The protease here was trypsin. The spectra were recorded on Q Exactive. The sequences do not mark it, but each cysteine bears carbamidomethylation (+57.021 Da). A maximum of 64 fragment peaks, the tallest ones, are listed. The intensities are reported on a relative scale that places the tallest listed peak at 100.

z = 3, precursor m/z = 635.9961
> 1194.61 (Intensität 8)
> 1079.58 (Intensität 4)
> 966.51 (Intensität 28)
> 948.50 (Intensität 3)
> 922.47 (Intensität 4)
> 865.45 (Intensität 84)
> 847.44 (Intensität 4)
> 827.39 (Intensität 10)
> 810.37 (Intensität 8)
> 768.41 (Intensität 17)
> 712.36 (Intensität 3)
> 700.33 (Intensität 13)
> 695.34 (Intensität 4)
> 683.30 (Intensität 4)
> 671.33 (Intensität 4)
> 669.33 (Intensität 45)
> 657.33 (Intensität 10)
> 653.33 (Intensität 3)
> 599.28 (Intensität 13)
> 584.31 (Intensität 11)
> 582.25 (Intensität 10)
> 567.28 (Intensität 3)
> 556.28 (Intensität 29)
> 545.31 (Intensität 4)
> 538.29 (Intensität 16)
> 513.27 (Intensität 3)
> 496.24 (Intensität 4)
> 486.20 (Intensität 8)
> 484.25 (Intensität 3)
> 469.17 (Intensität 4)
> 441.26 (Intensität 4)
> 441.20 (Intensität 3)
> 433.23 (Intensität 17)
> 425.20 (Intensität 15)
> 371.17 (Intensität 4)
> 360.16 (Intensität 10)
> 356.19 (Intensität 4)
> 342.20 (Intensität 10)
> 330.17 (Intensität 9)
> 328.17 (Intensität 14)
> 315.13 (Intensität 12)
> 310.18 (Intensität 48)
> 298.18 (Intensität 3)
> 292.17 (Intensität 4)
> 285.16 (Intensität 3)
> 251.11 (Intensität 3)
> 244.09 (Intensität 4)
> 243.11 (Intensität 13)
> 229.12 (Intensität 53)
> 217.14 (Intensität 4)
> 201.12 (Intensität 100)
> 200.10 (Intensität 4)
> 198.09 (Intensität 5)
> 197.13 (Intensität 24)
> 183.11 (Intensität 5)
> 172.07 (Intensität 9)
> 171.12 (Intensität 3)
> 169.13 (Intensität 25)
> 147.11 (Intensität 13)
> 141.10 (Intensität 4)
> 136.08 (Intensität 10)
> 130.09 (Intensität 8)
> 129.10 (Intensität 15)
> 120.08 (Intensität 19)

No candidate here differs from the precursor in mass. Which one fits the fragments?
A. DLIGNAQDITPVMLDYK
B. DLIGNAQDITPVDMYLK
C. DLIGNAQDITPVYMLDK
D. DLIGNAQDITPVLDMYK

A, which is DLIGNAQDITPVMLDYK. b and y ions matched to peaks: 17 for A, 14 for B, 14 for C and 15 for D.

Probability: 99%
Peak assignments: 129.10 -> y1-H2O, 130.09 -> y1-NH3, 136.08 -> imm(Y), 147.11 -> y1, 169.13 -> internal PV-CO, 171.12 -> internal IG, 172.07 -> internal GN, 197.13 -> internal PV, 200.10 -> internal AQ, 201.12 -> a2, 229.12 -> b2, 243.11 -> internal GNA, 244.09 -> internal QD, 285.16 -> internal IGN, 292.17 -> y2-H2O, 298.18 -> internal TPV, 310.18 -> y2, 315.13 -> internal AQD, 328.17 -> internal PVM, 330.17 -> internal DIT, 342.20 -> b3, 356.19 -> internal IGNA, 360.16 -> internal MLD, 371.17 -> internal GNAQ, 425.20 -> y3, 433.23 -> y7++, 496.24 -> b5-NH3, 513.27 -> b5, 538.29 -> y4, 556.28 -> internal PVMLD, 567.28 -> b6-NH3, 584.31 -> b6, 653.33 -> y11-NH3++, 669.33 -> y5, 695.34 -> b7-NH3, 712.36 -> b7, 768.41 -> y6, 810.37 -> b8-NH3, 827.39 -> b8, 847.44 -> y7-H2O, 865.45 -> y7, 922.47 -> b9-H2O, 948.50 -> y8-H2O, 966.51 -> y8, 1079.58 -> y9, 1194.61 -> y10